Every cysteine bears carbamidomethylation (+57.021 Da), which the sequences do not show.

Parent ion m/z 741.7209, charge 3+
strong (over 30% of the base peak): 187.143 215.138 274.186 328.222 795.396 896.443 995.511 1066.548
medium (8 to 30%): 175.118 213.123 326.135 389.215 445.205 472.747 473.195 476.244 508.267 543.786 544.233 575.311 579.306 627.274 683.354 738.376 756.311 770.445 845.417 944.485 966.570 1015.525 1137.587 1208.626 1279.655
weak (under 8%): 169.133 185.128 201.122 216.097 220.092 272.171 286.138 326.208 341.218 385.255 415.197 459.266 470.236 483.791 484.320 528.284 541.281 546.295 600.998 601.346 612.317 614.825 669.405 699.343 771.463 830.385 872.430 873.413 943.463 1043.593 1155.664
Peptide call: TLLMSPAMVAAAAVTGYVSDVR
Reliability: 99%
Chemical formula: C97H163N25O30S2; Monoisotopic mass: 2222.1439 Da; Precursor error: -1.4 ppm; Intensity explained: 64%; Bonds covered: 18 of 21; Order not fixed by the main ion series: T1-L2, P6-M8
Fragment assignments:
- y7+, 795.40
- y8+, 896.44
- b2+, 215.14
- a2+, 187.14
- y2+, 274.19
- y9+, 995.51
- b3+, 328.22
- y10+, 1066.55
- y6+, 738.38
- y11+, 1137.59
- y5+, 575.31
- y4+, 476.24
- y1+, 175.12
- y13+, 1279.66
- b8+, 845.42
- b9+, 944.49
- b10+, 1015.53
- y12+, 1208.63
- y3+, 389.22
- b5+, 546.30
- PAMVAA internal, 541.28
- b4+, 459.27
- VT internal, 201.12
- b5-H2O+, 528.28

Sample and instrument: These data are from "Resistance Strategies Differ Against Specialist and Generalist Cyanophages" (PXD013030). Recorded for this sample: organism: Synechococcus; treatment: cyanophage infection. Proteolysis: trypsin. Fragmentation was carried out by HCD, with Q Exactive as the instrument.